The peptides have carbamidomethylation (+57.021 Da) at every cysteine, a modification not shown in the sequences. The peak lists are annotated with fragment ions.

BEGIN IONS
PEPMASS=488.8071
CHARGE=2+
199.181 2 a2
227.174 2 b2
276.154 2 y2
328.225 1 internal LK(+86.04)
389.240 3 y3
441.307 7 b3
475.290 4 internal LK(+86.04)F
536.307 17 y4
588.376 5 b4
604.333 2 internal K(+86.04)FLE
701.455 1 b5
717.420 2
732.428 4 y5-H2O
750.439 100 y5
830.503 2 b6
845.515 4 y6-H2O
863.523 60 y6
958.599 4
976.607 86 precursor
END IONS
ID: ILK(+86.04)FLEK
Match probability: 0.90
Other possibilities: none
Modified residues: hydroxyisobutyrylation on K3 | Molecular formula: C48H81N9O12 | Calculated monoisotopic mass: 975.6005 Da | Explained intensity: 98% | Bond coverage: 6 of 6 | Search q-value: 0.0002 | From protein: Sulfotransferase 1 family member D1 (Sult1d1, Q3UZZ6) | Protein's organism: Mus musculus

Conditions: Sample source (organism): Mus musculus. Experimental condition: material: kidney. Protease: trypsin. The mass spectrometer used for acquisition was timsTOF Pro. Processing: isotope clusters collapsed and converted to charge 1; other peaks left as measured.